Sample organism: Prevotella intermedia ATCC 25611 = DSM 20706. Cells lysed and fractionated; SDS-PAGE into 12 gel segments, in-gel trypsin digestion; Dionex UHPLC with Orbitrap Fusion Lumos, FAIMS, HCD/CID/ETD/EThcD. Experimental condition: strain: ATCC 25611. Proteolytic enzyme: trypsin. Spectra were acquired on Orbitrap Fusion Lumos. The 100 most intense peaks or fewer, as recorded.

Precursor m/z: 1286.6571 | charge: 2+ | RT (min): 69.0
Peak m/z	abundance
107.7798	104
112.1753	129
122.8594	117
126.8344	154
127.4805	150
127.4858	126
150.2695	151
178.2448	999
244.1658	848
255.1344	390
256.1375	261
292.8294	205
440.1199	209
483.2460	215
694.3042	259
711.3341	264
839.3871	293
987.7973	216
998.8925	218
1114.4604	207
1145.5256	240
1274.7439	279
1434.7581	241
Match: (+26)-LDLDNNQLDAC(cam)TINDILFTIPK (prob. 0.40)
Measured neutral mass: 2571.300 Da
Peaks accounted for:
* 244.1658 = y(2)
* 1274.7439 = y(11)
* 1434.7581 = y(12)
* 255.1344 = b(2)
* 483.2460 = b(4)
* 711.3341 = b(6)
* 839.3871 = b(7)
* 694.3042 = b(6)-NH3